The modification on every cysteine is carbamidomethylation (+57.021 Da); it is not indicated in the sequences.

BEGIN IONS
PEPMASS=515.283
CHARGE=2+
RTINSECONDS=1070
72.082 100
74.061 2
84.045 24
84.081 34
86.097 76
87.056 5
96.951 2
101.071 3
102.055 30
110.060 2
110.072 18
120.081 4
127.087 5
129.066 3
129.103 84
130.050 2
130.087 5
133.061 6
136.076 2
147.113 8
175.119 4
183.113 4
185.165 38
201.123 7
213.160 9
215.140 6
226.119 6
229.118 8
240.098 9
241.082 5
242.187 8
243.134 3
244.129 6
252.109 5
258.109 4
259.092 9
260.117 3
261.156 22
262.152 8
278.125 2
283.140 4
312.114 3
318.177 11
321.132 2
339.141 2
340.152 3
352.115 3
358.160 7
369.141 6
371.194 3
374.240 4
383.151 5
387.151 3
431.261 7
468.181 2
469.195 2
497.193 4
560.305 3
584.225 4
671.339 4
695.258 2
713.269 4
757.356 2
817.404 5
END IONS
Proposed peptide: VLEQELGNK
P(correct): 99%
Modifications: none; Molecular formula: C44H76N12O16; Calculated mass: 1028.5502 Da; Share of listed intensity explained: 75%; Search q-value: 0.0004; Observed mass: 1028.551 Da; Order not shown by the fragments: V1-L2, E3-Q4
Explained peaks:
147.113 → y1
261.156 → y2
318.177 → y3
431.261 → y4
560.305 → y5
817.404 → y7
213.160 → b2
129.103 → y1-H2O
130.087 → y1-NH3
244.129 → y2-NH3
671.339 → y6-NH3
185.165 → a2
215.140 → LE-CO internal
240.098 → EQ-H2O internal
243.134 → LE internal
258.109 → EQ internal
369.141 → EQE-H2O internal
371.194 → LEQ internal
387.151 → EQE internal
72.082 → V immonium
84.045 → E-H2O immonium
84.081 → K-NH3 immonium
86.097 → L/I immonium
87.056 → N immonium
101.071 → Q immonium
102.055 → E immonium

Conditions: Protease: trypsin. Fragmented by HCD.